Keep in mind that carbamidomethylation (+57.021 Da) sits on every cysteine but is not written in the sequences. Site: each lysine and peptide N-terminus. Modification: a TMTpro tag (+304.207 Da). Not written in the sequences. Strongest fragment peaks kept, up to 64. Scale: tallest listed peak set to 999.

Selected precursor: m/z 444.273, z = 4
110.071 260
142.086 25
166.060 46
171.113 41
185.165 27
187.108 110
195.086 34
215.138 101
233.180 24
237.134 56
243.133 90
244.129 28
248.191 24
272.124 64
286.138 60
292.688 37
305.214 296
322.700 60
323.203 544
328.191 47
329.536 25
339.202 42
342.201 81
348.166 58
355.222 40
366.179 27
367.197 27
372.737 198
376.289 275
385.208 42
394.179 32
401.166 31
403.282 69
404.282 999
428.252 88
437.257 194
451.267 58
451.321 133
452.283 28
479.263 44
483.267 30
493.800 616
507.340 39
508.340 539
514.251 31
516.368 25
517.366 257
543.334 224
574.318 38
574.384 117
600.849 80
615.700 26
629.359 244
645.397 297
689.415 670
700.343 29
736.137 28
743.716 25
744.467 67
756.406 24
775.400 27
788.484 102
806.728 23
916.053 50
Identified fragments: 451.321 -> y(1) +K; 508.340 -> y(2) +G; 645.397 -> y(3) +H; 323.203 -> y(3)^2+; 744.467 -> y(4) +V; 372.737 -> y(4)^2+; 437.257 -> y(5)^2+ +E; 493.800 -> y(6)^2+ +I; 329.536 -> y(6)^3+; 543.334 -> y(7)^2+ +V; 600.849 -> y(8)^2+ +D; 629.359 -> y(9)^2+ +G; 404.282 -> b(1) +V; 517.366 -> b(2) +L; 574.384 -> b(3) +G; 689.415 -> b(4) +D; 788.484 -> b(5) +V; 428.252 -> y(5)-18^2+; 376.289 -> a(1); 171.113 -> internal-LG; 195.086 -> internal-HG; 215.138 -> internal-IE-28; 237.134 -> internal-VH; 243.133 -> internal-IE; 272.124 -> internal-GDV; 286.138 -> internal-LGD; 342.201 -> internal-VIE; 348.166 -> internal-EVH-18; 366.179 -> internal-EVH; 385.208 -> internal-LGDV; 479.263 -> internal-IEVH; 110.071 -> H immonium; 305.214 -> whole tag
Call: VLGDVIEVHGK 99%
PTMs: only the fixed ones; Intensity explained: 86%; Backbone bonds with an ion: 10 of 10; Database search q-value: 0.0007; From protein: Alpha-crystallin B chain (CRYAB, P02511); Location: 93-103; Species: Homo sapiens

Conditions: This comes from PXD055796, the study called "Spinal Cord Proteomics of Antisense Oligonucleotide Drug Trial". Species: Homo sapiens. Sample details: run type: fraction series; material: spinal cord tissue; extract: high-pH reversed-phase peptide fraction; fraction: 05. The protease used was trypsin. The peptide ions were fragmented by HCD; the mass spectrometer was Orbitrap Astral.